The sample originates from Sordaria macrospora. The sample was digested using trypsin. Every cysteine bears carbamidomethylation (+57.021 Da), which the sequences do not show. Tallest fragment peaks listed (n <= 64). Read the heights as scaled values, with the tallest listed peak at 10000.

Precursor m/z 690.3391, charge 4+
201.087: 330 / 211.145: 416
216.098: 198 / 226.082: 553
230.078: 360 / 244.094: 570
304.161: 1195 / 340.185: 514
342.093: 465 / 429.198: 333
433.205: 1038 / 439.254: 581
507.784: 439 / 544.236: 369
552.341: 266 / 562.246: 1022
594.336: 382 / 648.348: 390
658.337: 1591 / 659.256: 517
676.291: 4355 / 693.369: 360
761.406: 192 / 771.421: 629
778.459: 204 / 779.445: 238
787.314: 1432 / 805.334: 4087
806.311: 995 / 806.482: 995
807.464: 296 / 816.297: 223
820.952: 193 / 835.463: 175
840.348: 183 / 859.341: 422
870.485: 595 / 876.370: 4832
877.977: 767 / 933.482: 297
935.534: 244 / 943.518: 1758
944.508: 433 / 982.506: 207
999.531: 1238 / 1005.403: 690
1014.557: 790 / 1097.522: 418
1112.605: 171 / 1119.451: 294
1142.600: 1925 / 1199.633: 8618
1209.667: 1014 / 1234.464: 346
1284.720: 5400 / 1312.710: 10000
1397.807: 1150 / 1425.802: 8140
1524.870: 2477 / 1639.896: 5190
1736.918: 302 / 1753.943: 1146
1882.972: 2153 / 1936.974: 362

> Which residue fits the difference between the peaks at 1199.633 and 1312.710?
The match is leucine or isoleucine (L/I): gap 113.077, residue mass 113.084.

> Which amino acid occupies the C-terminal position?
R (arginine).

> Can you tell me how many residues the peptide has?
Residue count: 23.

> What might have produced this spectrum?
RLFEFLHAQGIIVDNEAENEEER
Est. probability: 99%
Not ruled out: n/a

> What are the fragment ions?
- 201.087: internal EA
- 216.098: internal NE-CO
- 226.082: internal NE-H2O
- 230.078: internal DN
- 244.094: internal NE
- 304.161: y2
- 433.205: y3
- 507.784: b8 2+
- 544.236: y4-H2O
- 562.246: y4
- 648.348: b11-NH3 2+
- 659.256: y5-NH3
- 676.291: y5
- 693.369: b5
- 787.314: y6-H2O
- 805.334: y6
- 859.341: y7-NH3
- 876.370: y7
- 933.482: b16-NH3 2+
- 943.518: b7
- 1005.403: y8
- 1014.557: b8
- 1119.451: y9
- 1142.600: b9
- 1199.633: b10
- 1234.464: y10
- 1284.720: a11
- 1312.710: b11
- 1397.807: a12
- 1425.802: b12
- 1524.870: b13
- 1639.896: b14
- 1736.918: b15-NH3
- 1753.943: b15
- 1882.972: b16
- 1936.974: b17-NH3
Apparently also in the isolation window: GIPIEVLPM[Oxidation]AAPR (2+, m/z 690.39): y6 658.337, y7 771.421, y8 870.485, y9 999.531, y11 1209.667